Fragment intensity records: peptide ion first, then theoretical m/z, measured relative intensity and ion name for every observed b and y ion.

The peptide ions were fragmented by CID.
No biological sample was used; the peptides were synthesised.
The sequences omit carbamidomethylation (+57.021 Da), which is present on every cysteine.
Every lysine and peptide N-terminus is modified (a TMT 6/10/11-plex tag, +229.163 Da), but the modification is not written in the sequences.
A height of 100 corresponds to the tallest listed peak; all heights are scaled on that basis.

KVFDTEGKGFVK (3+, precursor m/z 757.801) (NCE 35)
376.2757 12 y1
474.7996 9 b4++
475.3441 7 y2
518.8496 3 y5++
525.3234 1 b5++
547.3604 40 y6++
587.4281 11 b1
589.8447 3 b6++
611.8817 3 y7++
622.4125 4 y3
662.4055 100 y8++
679.4340 14 y4
686.4965 5 b2
719.9189 4 y9++
793.4531 7 y10++
796.9844 17 b8++
825.4951 7 b9++
833.5649 3 b3
842.9874 13 y11++
899.0294 16 b10++
948.5919 73 b4
1036.6919 2 y5
1049.6395 18 b5
1093.7134 4 y6
1178.6821 12 b6
1235.7036 1 b7
1323.8037 5 y8
1585.8990 1 y10

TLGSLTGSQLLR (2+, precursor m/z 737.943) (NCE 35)
288.2030 5 y2
331.2179 47 b1
337.2032 2 y6++
401.2871 15 y3
444.3019 46 b2
487.7851 1 y9++
501.3234 40 b3
516.2958 18 y10++
529.3456 19 y4
572.8379 34 y11++
588.3555 43 b4
616.3777 41 y5
673.3992 51 y6
701.4395 55 b5
774.4468 51 y7
802.4872 47 b6
859.5087 29 b7
887.5309 29 y8
946.5406 16 b8
974.5629 33 y9
1031.5844 100 y10
1074.5992 41 b9
1144.6685 80 y11
1187.6833 42 b10
1300.7673 54 b11

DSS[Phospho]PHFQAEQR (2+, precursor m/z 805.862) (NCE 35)
303.1775 14 y2
345.1971 21 b1
432.2292 7 b2
458.2252 1 y7++
490.7075 5 b6++
503.2572 9 y4
506.7516 3 y8++
554.7368 1 b7++
599.2275 4 b3
631.3158 10 y5
633.7668 9 y10++
654.7766 4 b9++
696.2803 2 b4
718.8059 12 b10++
778.3842 27 y6
833.3392 7 b5
915.4431 4 y7
980.4077 8 b6
1012.4959 100 y8
1108.4662 6 b7
1179.5033 2 b8
1266.5262 15 y10
1308.5459 12 b9
1436.6045 3 b10

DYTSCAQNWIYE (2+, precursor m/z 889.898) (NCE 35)
311.1237 37 y2
345.1971 15 b1
424.2078 19 y3
508.2605 8 b2
609.3082 23 b3
610.2871 23 y4
696.3402 13 b4
724.3301 17 y5
852.3887 15 y6
856.3708 23 b5
923.4258 10 y7
927.4080 21 b6
1055.4666 42 b7
1083.4564 10 y8
1169.5094 46 b8
1170.4884 29 y9
1271.5361 4 y10
1355.5887 54 b9
1434.5995 6 y11
1468.6729 100 b10

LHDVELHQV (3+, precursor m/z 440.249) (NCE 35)
240.6602 24 b2++
246.1448 8 y2
248.6475 6 y4++
298.1737 100 b3++
313.1689 2 y5++
343.2543 16 b1
347.7079 37 b4++
362.7030 10 y6++
383.2037 82 y3
412.2292 29 b5++
420.2165 14 y7++
468.7712 12 b6++
480.3132 16 b2
496.2878 12 y4
537.3007 78 b7++
595.3401 16 b3
601.3300 10 b8++
625.3304 43 y5
724.3988 14 y6
823.4511 2 b5
839.4258 6 y7
936.5352 10 b6

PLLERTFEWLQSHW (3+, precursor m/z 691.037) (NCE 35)
342.1561 13 y2
429.1881 9 y3
440.3070 7 b2
470.2949 1 b6++
543.8291 3 b7++
553.3911 9 b3
557.2466 3 y4
608.3504 79 b8++
617.2880 28 y9++
670.3307 6 y5
695.3386 4 y10++
701.3900 33 b9++
757.9321 43 b10++
821.9614 97 b11++
838.5348 1 b5
856.4100 64 y6
865.4774 100 b12++
872.9439 1 y13++
934.0068 30 b13++
985.4526 3 y7
1215.6935 4 b8
1233.5687 1 y9

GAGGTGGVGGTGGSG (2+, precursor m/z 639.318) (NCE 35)
220.0928 4 y3
277.1143 7 y4
287.1917 3 b1
358.2288 9 b2
378.1619 20 y5
415.2502 8 b3
435.1834 25 y6
472.2717 8 b4
492.2049 68 y7
573.3194 45 b5
591.2733 86 y8
648.2947 7 y9
687.3623 13 b7
705.3162 20 y10
786.4307 100 b8
806.3639 8 y11
843.4522 28 b9
863.3854 9 y12
900.4736 59 b10
920.4068 12 y13
991.4439 3 y14
1001.5214 38 b11
1058.5428 18 b12
1115.5642 7 b13

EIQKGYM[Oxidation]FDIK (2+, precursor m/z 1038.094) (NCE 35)
359.2128 5 b1
376.2757 19 y1
472.2969 4 b2
489.3598 100 y2
600.3555 6 b3
604.3867 8 y3
662.8704 1 b7++
736.4046 4 b8++
738.4203 2 y8++
751.4551 7 y4
793.9181 19 b9++
802.4495 5 y9++
850.4601 16 b10++
858.9916 28 y10++
898.4905 7 y5
957.6133 14 b4
1014.6348 7 b5
1118.5753 12 y7
1177.6981 9 b6
1324.7335 9 b7
1471.8020 4 b8
1475.8333 4 y8
1586.8289 92 b9
1603.8918 5 y9
1699.9130 16 b10
1716.9758 4 y10

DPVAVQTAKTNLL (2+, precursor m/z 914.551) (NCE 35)
345.1971 55 b1
442.2499 5 b2
495.3133 2 y7++
541.3184 20 b3
612.3555 38 b4
644.3953 1 y10++
684.9162 24 b9++
693.9295 1 y11++
711.4238 29 b5
735.4401 18 b10++
742.4559 5 y12++
792.4615 87 b11++
817.5345 18 y5
839.4824 23 b6
849.0035 100 b12++
888.5716 17 y6
940.5301 7 b7
989.6193 26 y7
1011.5672 7 b8
1117.6779 42 y8
1216.7462 24 y9
1287.7833 23 y10
1368.8251 2 b9
1386.8518 2 y11
1483.9045 66 y12

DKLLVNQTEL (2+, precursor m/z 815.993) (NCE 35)
345.1971 14 b1
362.1922 1 y3
514.3494 25 b5++
571.3709 18 b6++
604.2937 4 y5
635.4002 77 b7++
643.8977 2 y9++
685.9240 49 b8++
702.4550 9 b2
703.3621 4 y6
750.4453 100 b9++
928.6232 21 b4
929.5302 6 y8
1027.6915 37 b5
1141.7345 12 b6
1269.7931 7 b7
1286.7881 14 y9
1370.8408 1 b8

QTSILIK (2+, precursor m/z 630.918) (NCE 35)
358.2288 29 b1
376.2757 100 y1
459.2765 18 b2
489.3598 29 y2
546.3085 22 b3
602.4438 48 y3
659.3926 23 b4
715.5280 18 y4
772.4766 39 b5
802.5599 75 y5
885.5607 38 b6
903.6076 50 y6

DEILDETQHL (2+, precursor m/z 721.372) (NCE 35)
269.1608 26 y2
345.1971 8 b1
397.2194 1 y3
474.2397 11 b2
498.2671 7 y4
587.3238 15 b3
627.3097 21 y5
655.8250 100 b9++
700.4079 25 b4
742.3366 4 y6
815.4348 69 b5
855.4207 4 y7
944.4774 30 b6
968.5048 4 y8
1045.5251 20 b7
1097.5474 4 y9
1173.5836 81 b8

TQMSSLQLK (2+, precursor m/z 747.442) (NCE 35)
331.2179 29 b1
376.2757 97 y1
452.7869 2 y6++
459.2765 49 b2
489.3598 65 y2
590.3170 40 b3
617.4184 42 y3
677.3490 59 b4
730.5024 35 y4
764.3810 24 b5
817.5345 44 y5
877.4651 46 b6
904.5665 100 y6
1005.5236 71 b7
1035.6069 50 y7
1118.6077 73 b8
1163.6655 52 y8